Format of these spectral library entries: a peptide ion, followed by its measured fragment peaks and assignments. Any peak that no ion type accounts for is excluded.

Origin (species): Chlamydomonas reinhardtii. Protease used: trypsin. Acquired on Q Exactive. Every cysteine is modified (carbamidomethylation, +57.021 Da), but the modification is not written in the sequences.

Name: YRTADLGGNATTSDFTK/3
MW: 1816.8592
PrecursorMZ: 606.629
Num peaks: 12
474.733 13 b9++
492.259 26 b4
510.258 15 y4
541.243 19 y11-NH3++
597.281 16 y5
698.337 100 y6
720.377 33 b6
799.385 47 y7
806.419 59 a8
834.404 61 b8
870.421 64 y8
1120.536 69 b11
Confidence: 99%